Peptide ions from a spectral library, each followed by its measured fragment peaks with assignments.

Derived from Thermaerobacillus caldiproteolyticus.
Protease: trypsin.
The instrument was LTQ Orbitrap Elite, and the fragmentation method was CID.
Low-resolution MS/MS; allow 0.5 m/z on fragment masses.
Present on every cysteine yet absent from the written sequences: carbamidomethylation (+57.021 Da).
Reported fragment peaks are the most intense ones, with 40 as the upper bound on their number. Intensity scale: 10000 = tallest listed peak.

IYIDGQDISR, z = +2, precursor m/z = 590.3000
(243.0,986)
(249.0,2859) (a2)
(277.0,5195) (b2)
(452.3,1294) (y8^2)
(474.6,966)
(475.5,1436)
(483.4,1035)
(490.2,1006) (y4)
(491.2,1383)
(502.2,1074)
(503.2,1151)
(504.2,887)
(505.2,1278) (b4)
(508.3,925)
(533.9,1741) (y9^2)
(540.8,1418)
(545.2,1204)
(559.1,923)
(562.2,1035) (b5)
(571.3,1180)
(572.3,4312)
(573.3,1530)
(580.5,1312)
(581.4,6875) (prec-H2O^2)
(604.8,1414)
(650.2,1011)
(675.3,2925) (y6)
(676.3,881) (y6 13C)
(686.4,1449)
(743.5,1328)
(790.3,5171) (y7)
(791.3,1600) (y7 13C)
(836.1,1417)
(837.4,1472)
(903.4,10000) (y8)
(904.4,3281) (y8 13C)
(937.4,4719)
(938.4,1764)
(965.4,1267)
(966.4,2450)
P(correct): 90%